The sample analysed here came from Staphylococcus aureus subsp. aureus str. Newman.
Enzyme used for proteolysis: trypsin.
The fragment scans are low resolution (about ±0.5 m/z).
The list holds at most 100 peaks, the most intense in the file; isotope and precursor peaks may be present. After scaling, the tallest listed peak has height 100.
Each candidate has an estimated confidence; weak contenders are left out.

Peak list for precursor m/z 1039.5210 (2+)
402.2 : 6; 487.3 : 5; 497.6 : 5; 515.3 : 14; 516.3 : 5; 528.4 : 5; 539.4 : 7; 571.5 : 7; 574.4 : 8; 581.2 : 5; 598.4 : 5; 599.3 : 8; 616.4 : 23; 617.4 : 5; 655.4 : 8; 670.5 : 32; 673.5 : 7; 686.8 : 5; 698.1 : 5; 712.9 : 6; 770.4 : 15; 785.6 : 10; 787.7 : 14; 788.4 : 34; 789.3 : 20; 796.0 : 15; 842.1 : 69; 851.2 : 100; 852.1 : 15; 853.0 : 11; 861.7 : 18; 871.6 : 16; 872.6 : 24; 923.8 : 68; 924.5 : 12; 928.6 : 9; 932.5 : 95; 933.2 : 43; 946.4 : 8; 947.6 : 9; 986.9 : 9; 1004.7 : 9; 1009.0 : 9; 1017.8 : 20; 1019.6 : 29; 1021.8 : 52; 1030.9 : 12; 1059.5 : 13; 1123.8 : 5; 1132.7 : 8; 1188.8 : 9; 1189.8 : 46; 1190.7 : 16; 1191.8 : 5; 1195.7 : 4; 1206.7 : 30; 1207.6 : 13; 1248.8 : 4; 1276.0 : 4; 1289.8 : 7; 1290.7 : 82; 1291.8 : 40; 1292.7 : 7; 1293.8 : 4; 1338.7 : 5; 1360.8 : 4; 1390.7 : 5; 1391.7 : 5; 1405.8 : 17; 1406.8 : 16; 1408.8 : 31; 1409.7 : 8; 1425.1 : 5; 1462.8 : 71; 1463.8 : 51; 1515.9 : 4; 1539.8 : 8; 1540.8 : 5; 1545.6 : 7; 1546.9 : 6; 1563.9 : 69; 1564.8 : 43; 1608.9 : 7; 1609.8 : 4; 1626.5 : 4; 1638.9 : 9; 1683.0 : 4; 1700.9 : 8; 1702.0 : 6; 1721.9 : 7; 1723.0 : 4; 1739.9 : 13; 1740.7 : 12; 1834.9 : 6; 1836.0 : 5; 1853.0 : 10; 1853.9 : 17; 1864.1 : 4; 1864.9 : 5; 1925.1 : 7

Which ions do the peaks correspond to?
539.4 y5, 670.5 y6 +M, 785.6 y7 +D, 872.6 y8 +S, 1019.6 y9 +F, 1132.7 y10 +L, 1189.8 y11 +G, 1290.7 y12 +T, 1405.8 y13 +D, 1462.8 y14 +G, 1563.9 y15 +T, 1700.9 y16 +H, 851.2 y16²⁺, 1864.1 y17 +Y, 932.5 y17²⁺, 515.3 b4, 616.4 b5 +T, 673.5 b6 +G, 788.4 b7 +D, 946.4 b9 +TG, 1059.5 b10 +L, 1206.7 b11 +F, 1408.8 b13 +SD, 1539.8 b14 +M, 1739.9 b16 +SL, 1853.0 b17 +I, 1683.0 y16-H2O, 842.1 y16-H2O²⁺, 923.8 y17-H2O²⁺, 598.4 b5-H2O, 599.3 b5-NH3, 655.4 b6-H2O, 770.4 b7-H2O, 871.6 b8-H2O, 1390.7 b13-H2O, 1391.7 b13-NH3, 1608.9 b15-H2O, 1721.9 b16-H2O, 1834.9 b17-H2O, 487.3 a4, 1030.9 precursor-H2O²⁺, 516.3 b4+i, 617.4 b5+i, 789.3 b7+i, 1190.7 y11+i, 1207.6 b11+i, 1291.8 y12+i, 1406.8 y13+i, 1409.7 b13+i, 1463.8 y14+i, 1540.8 b14+i, 1564.8 y15+i, 1702.0 y16+i, 1723.0 b16-H2O+i, 1740.7 b16+i, 1864.9 y17+i

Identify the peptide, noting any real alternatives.
TIYHTGDTGLFSDMSLIAK(+8.01)
Conf.: 99%

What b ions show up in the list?
b4, b5, b6, b7, b9, b10, b11, b13, b14, b16 and b17.

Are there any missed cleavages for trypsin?
None.

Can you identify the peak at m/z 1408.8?
For m/z 1408.8, the assignment is b13: the first 13 residues (TIYHTGDTGLFSD), charge 1+.

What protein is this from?
UPF0173 metal-dependent hydrolase NWMN_1601 (NWMN_1601, A6QHP1), residues 138 to 156.